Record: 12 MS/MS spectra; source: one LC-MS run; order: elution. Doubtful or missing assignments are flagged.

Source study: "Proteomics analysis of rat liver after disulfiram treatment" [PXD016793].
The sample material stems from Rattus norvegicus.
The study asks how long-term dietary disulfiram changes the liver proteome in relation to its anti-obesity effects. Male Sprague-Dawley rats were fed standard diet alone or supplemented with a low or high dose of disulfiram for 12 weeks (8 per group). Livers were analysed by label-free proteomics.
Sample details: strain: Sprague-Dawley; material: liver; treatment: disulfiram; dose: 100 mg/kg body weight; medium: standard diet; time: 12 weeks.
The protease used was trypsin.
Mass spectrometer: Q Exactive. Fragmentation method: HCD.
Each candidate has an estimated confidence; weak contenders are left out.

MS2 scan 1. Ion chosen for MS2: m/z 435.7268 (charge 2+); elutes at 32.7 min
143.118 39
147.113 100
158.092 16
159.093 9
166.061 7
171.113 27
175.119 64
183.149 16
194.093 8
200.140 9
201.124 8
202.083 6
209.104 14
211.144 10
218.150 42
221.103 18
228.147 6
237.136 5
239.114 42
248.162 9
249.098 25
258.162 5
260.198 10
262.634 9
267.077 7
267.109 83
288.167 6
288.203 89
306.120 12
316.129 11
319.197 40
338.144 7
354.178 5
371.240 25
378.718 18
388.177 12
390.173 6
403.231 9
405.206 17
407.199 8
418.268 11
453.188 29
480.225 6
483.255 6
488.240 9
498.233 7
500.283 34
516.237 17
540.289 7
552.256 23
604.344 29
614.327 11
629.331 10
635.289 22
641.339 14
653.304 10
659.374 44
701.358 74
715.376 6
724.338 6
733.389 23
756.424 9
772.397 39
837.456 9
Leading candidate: HEWVTAK
Match confidence: 0.99
Other candidates: nothing close
Theoretical neutral mass: 869.4396 Da; Mass error: -0.6 ppm; Intensity explained: 39%; Backbone bonds with an ion: 6 of 6; Observed mass: 869.439 Da; Stretches of unproven order: none
Peak annotations: y1 at 147.11 | imm W at 159.09 | y2-H2O at 200.14 | y2-NH3 at 201.12 | y2 at 218.15 | a2 at 239.11 | b2-H2O at 249.10 | b2 at 267.11 | y3 at 319.20 | y4 at 418.27 | b3 at 453.19 | b4 at 552.26 | y5 at 604.34 | b5-H2O at 635.29 | b5 at 653.30 | y6-H2O at 715.38 | b6 at 724.34 | y6 at 733.39
Probable co-eluting peptide: KQDPPVTHDLR, 3+, precursor 435.90. Ions: y1 at 175.12 | y2 at 288.20 | y3 at 403.23 | y4 at 540.29 | y5 at 641.34 | y7 at 837.46

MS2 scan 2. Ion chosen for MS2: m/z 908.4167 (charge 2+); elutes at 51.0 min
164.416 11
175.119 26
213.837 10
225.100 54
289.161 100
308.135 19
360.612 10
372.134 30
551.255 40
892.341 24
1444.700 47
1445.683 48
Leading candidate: SHM[Oxidation]PYTNAMVHEVQR
Match confidence: 0.60
Other candidates: anything else, 0.40
Observed mass: 1814.819 Da
Peak annotations: y1 at 175.12 | b2 at 225.10 | b3-CH4SO at 308.14 | b3 at 372.13 | y12 at 1444.70

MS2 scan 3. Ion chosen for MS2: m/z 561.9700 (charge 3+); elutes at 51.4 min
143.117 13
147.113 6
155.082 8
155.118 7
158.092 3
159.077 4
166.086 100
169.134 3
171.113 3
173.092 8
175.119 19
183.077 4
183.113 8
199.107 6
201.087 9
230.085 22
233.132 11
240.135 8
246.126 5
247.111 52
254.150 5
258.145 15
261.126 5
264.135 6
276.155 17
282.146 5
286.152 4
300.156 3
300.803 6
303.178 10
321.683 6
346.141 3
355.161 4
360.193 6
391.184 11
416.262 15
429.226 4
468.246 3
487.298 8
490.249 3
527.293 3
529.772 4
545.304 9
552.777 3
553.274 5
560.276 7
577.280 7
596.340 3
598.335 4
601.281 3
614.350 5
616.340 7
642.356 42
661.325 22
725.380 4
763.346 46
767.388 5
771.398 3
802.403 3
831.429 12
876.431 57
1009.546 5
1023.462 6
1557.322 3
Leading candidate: EAVEKLDKEPEIQR
Match confidence: 0.99
Other candidates: nothing close
Theoretical neutral mass: 1682.8839 Da; Mass error: +2.5 ppm; Intensity explained: 21%; Backbone bonds with an ion: 8 of 13; Observed mass: 1682.888 Da; Stretches of unproven order: E1-A2, E4-K8
Peak annotations: y1-NH3 at 158.09 | a2 at 173.09 | y1 at 175.12 | b2-H2O at 183.08 | b2 at 201.09 | b3-H2O at 282.15 | y2-NH3 at 286.15 | b3 at 300.16 | y2 at 303.18 | y5++ at 321.68 | y3 at 416.26 | internal-PEIQ at 468.25 | y4-H2O at 527.29 | y4 at 545.30 | y5 at 642.36 | b7-H2O at 767.39 | y6 at 771.40
Probable co-eluting peptide: VM[Oxidation]IGESVDEK, 2+, precursor 561.77. Ions: y1 at 147.11 | b2 at 247.11 | y2 at 276.16 | b3 at 360.19 | y3 at 391.18 | y4 at 490.25 | y5 at 577.28 | y7 at 763.35 | y8 at 876.43 | y9 at 1023.46

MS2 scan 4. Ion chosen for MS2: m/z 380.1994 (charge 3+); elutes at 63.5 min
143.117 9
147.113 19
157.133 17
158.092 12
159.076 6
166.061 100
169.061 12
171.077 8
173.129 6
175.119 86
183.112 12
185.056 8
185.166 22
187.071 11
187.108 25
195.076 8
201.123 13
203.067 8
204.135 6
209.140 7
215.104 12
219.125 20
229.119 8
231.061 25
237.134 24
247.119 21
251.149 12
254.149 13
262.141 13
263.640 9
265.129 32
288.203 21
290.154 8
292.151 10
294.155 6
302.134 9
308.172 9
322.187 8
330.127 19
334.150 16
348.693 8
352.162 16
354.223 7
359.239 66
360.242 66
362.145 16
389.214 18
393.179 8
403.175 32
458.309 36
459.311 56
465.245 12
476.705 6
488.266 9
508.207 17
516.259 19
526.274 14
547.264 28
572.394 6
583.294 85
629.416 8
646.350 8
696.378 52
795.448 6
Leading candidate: LDDVLGHVDR
Match confidence: 0.99
Other candidates: nothing close
Theoretical neutral mass: 1137.5778 Da; Mass error: -1.3 ppm; Intensity explained: 29%; Backbone bonds with an ion: 7 of 9; Observed mass: 1137.576 Da; Stretches of unproven order: L1-D2, V8-D9
Peak annotations: y1-NH3 at 158.09 | y1 at 175.12 | a2 at 201.12 | b2 at 229.12 | y4++ at 263.64 | y5++ at 292.15 | internal-GHV at 294.16 | internal-LGH at 308.17 | internal-DDV at 330.13 | y6++ at 348.69 | internal-HVD at 352.16 | y3 at 389.21 | y4 at 526.27 | y5 at 583.29 | y6 at 696.38 | y7 at 795.45

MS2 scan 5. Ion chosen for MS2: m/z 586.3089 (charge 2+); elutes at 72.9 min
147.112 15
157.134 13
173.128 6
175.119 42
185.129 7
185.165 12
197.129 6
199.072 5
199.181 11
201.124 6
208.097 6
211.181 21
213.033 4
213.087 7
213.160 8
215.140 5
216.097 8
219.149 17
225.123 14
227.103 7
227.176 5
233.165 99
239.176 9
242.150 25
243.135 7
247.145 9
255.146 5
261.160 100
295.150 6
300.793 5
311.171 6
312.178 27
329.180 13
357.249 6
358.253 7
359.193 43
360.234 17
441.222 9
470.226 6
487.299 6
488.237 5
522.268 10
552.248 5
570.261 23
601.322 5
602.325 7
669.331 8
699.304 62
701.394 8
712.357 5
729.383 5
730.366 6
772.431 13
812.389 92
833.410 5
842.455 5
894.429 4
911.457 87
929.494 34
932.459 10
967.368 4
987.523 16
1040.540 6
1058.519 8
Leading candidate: LFVLEEEHR
Match confidence: 0.99
Other candidates: nothing close
Theoretical neutral mass: 1170.6033 Da; Mass error: -0.1 ppm; Intensity explained: 62%; Backbone bonds with an ion: 8 of 8; Observed mass: 1170.603 Da; Stretches of unproven order: none
Peak annotations: y1 at 175.12 | internal-VL-CO at 185.17 | internal-VL at 213.16 | internal-LE-CO at 215.14 | internal-FV-CO at 219.15 | internal-LE-H2O at 225.12 | a2 at 233.17 | internal-LE at 243.14 | internal-FV at 247.15 | b2 at 261.16 | y2-NH3 at 295.15 | y2 at 312.18 | b3 at 360.23 | y3 at 441.22 | y4-H2O at 552.25 | y4 at 570.26 | y5 at 699.30 | y6 at 812.39 | y7-NH3 at 894.43 | y7 at 911.46 | y8 at 1058.52

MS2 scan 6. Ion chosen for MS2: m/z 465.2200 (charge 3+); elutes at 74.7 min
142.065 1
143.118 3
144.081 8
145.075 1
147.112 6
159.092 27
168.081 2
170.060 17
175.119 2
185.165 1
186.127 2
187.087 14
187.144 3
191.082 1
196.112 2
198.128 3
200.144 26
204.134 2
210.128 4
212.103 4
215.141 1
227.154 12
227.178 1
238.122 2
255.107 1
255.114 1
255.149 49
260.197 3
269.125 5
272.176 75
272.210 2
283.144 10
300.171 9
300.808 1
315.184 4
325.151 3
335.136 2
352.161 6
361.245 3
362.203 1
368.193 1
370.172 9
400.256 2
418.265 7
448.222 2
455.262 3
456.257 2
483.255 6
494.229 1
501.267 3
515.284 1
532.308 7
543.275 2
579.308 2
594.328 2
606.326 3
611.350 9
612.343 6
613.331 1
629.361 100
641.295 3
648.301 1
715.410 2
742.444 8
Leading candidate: KSDYFM[Oxidation]PFSAGK
Match confidence: 0.90
Other candidates: nothing close
Theoretical neutral mass: 1392.6384 Da; Mass error: -0.2 ppm; Intensity explained: 3%; Backbone bonds with an ion: 6 of 11; Observed mass: 1392.638 Da; Stretches of unproven order: K1-Y4, P7-F8, S9-A10
Peak annotations: y1 at 147.11 | y2 at 204.13 | y4 at 362.20 | b4 at 494.23 | y6 at 606.33 | b5 at 641.30
Probable co-eluting peptide: WLPNGTLK, 2+, precursor 464.77. Ions: y2 at 260.20 | b2 at 300.17 | y3 at 361.25 | y4 at 418.27 | y5 at 532.31 | y6 at 629.36 | y7 at 742.44

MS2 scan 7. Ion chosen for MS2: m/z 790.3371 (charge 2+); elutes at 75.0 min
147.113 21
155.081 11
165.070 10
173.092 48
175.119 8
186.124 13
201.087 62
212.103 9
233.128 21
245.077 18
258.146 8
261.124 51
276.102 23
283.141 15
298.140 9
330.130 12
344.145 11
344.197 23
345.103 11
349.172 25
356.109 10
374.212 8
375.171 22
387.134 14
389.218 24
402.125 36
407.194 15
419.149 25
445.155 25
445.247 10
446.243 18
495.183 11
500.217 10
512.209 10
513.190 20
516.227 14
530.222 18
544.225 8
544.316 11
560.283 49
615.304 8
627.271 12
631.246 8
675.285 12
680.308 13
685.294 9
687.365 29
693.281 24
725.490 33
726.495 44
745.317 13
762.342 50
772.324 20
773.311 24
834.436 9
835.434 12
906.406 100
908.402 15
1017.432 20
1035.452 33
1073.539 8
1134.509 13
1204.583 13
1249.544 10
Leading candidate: unidentified
Observed mass: 1578.660 Da

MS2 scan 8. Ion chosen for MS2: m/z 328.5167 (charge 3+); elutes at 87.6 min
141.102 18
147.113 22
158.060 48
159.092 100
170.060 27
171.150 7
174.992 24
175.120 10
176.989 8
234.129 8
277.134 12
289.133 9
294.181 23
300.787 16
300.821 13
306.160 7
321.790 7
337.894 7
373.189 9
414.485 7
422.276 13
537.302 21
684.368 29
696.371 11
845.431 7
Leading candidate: IWFDKFK
Match confidence: 0.99
Other candidates: nothing close
Theoretical neutral mass: 982.5276 Da; Mass error: +0.6 ppm; Intensity explained: 45%; Backbone bonds with an ion: 5 of 6; Observed mass: 982.528 Da; Stretches of unproven order: I1-W2
Peak annotations: y1 at 147.11 | imm W at 159.09 | y2 at 294.18 | y3 at 422.28 | y4 at 537.30 | y5 at 684.37

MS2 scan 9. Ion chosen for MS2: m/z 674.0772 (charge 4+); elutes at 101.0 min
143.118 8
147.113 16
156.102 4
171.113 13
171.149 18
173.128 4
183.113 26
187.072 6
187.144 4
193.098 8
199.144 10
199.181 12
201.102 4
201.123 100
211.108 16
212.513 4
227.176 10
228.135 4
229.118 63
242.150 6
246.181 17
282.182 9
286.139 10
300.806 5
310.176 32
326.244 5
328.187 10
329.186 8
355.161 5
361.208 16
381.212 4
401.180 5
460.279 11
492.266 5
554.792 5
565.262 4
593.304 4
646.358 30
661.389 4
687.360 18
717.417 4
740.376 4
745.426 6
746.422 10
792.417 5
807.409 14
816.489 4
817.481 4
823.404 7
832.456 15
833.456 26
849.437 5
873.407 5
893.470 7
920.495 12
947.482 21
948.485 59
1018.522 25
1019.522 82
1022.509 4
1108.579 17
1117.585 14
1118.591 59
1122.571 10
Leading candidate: VIHNEFTLGEEC[Carbamidomethyl]ELETMTGEKVK
Match confidence: 0.90
Other candidates: nothing close
Theoretical neutral mass: 2692.2724 Da; Mass error: +2.7 ppm; Intensity explained: 16%; Backbone bonds with an ion: 8 of 22; Observed mass: 2692.280 Da; Stretches of unproven order: V1-E5, T7-L14, T18-K21
Peak annotations: y1 at 147.11 | y2 at 246.18 | b5 at 593.30 | y6 at 661.39 | b6 at 740.38 | y7 at 792.42 | b7-H2O at 823.40 | y8 at 893.47 | y9 at 1022.51 | y10-H2O at 1117.59 | y10-NH3 at 1118.59 | b10-H2O at 1122.57
Probable co-eluting peptide: EVVADSVWVDVK, 2+, precursor 673.35. Ions: b2 at 229.12 | b3 at 328.19 | y3 at 361.21 | y4 at 460.28 | y5 at 646.36 | y6 at 745.43 | y7 at 832.46 | y8 at 947.48 | y9 at 1018.52

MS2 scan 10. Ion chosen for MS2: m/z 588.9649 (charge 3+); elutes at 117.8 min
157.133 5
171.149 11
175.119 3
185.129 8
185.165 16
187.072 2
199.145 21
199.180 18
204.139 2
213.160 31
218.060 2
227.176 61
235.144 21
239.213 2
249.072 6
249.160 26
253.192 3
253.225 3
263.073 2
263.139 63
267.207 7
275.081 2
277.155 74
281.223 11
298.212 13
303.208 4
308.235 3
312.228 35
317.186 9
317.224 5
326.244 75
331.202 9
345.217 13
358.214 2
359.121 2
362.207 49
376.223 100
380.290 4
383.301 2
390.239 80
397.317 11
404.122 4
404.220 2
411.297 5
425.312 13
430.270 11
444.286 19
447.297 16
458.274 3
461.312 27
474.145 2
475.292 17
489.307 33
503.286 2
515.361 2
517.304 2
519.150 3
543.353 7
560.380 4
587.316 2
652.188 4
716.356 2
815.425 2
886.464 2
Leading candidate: DM[Oxidation]LYQVLAVEEPSVR
Match confidence: 0.70
Other candidates: anything else, 0.30
Observed mass: 1763.873 Da
Peak annotations: y1 at 175.12 | b2 at 263.07 | y4 at 458.27 | y5 at 587.32 | y6 at 716.36 | y7 at 815.43 | y8 at 886.46

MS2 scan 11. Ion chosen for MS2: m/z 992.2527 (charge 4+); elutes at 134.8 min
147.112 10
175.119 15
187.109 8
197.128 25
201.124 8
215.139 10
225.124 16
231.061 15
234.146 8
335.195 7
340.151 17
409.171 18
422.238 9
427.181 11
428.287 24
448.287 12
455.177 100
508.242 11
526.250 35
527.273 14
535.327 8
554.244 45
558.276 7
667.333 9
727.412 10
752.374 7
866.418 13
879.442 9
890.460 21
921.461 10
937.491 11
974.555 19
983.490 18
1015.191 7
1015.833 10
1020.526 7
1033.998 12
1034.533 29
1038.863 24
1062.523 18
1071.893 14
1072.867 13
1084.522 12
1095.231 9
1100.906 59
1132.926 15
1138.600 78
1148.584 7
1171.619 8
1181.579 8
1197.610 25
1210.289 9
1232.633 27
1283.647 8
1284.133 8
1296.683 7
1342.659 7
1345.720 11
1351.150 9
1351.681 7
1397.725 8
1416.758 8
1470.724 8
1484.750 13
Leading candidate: VYNLDFNPPQVLGVDDITGEPLVQQEDDKPEALAAR
Match confidence: 0.90
Other candidates: nothing close
Theoretical neutral mass: 3964.9694 Da; Mass error: +3.1 ppm; Intensity explained: 10%; Backbone bonds with an ion: 9 of 35; Observed mass: 3964.982 Da; Stretches of unproven order: V1-F6, P8-L12, G13-T18, G19-E20, P21-V23, Q25-K29, P30-A35
Peak annotations: y1 at 175.12 | y7 at 727.41 | b6 at 752.37 | b7 at 866.42 | y16++ at 890.46 | y18++ at 983.49 | y24++ at 1283.65 | y12 at 1342.66 | y13 at 1470.72

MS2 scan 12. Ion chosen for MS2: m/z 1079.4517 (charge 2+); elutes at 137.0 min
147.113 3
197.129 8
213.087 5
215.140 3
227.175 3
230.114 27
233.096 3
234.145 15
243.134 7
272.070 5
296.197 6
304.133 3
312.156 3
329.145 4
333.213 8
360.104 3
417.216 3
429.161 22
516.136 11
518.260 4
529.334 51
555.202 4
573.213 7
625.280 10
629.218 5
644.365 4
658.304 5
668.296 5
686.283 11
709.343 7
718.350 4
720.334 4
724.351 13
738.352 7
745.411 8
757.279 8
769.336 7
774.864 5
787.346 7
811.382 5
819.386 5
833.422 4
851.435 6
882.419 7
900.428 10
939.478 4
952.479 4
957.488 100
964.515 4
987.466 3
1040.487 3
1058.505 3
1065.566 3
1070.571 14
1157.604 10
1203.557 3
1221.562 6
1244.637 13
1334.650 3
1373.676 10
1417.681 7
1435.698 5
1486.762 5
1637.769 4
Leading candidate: [Gln->pyro-Glu]-QC[Carbamidomethyl]EDLGAFTETMVVFGC[Carbamidomethyl]PN
Match confidence: 0.90
Other candidates: nothing close
Theoretical neutral mass: 2156.8853 Da; Mass error: +1.6 ppm; Intensity explained: 11%; Backbone bonds with an ion: 5 of 18; Observed mass: 2156.889 Da; Stretches of unproven order: Q1-C2, E3-D4, G6-A7, F8-C17, P18-N19
Peak annotations: y2-NH3 at 213.09 | y2 at 230.11 | b2 at 272.07 | b4 at 516.14 | b5 at 629.22 | b7 at 757.28
Probable co-eluting peptide: GGVDDEITLSAYITMALLESSLPDTDPVVSK, 3+, precursor 1079.54. Ions: y1 at 147.11 | y2 at 234.15 | b4 at 329.15 | y3 at 333.21 | y5 at 529.33 | b6 at 573.21 | y7 at 745.41 | b8 at 787.35 | b9 at 900.43 | y9 at 957.49 | b10 at 987.47 | y10 at 1070.57 | y11 at 1157.60 | b12 at 1221.56 | y12 at 1244.64 | b13 at 1334.65 | y13 at 1373.68 | b14 at 1435.70 | y14 at 1486.76 | b16 at 1637.77